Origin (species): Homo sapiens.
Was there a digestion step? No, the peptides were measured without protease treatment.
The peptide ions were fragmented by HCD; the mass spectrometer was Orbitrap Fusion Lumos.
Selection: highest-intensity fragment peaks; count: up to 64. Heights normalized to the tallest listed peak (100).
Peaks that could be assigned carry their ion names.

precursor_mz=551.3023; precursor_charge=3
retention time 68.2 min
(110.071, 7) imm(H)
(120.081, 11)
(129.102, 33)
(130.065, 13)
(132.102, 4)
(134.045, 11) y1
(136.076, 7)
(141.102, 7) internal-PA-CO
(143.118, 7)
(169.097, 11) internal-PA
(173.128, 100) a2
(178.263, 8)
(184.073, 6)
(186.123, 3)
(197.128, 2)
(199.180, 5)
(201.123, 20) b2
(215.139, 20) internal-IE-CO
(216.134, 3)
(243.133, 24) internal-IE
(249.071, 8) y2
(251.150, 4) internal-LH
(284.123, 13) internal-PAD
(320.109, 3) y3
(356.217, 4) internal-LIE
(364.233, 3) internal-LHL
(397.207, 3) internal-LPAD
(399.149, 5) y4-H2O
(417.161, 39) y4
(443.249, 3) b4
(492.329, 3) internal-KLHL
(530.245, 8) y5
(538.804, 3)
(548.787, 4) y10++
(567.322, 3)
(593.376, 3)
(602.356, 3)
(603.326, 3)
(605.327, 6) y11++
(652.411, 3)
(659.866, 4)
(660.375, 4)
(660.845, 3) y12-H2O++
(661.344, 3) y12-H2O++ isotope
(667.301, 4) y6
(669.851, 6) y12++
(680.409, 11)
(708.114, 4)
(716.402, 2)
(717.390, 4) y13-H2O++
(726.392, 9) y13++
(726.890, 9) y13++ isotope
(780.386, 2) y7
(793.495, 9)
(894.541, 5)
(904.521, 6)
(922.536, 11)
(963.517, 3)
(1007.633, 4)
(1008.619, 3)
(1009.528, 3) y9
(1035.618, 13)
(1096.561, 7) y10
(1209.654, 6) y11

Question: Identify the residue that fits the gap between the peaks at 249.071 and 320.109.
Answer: For a gap of 71.038, the match is alanine (A), with residue mass 71.037.

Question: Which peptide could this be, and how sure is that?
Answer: SLIELSTKLHLPADD [0.99]

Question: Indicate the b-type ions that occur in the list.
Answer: b2 and b4.

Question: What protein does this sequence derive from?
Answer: Neurosecretory protein VGF (VGF, O15240), residues 454 to 468.

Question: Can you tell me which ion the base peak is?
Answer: mz=173.128; ion=a2; description=the first 2 residues (SL), charge 1+, minus CO

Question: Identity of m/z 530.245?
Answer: m/z 530.245 is due to y5, that is, the last 5 residues (LPADD), charge 1+.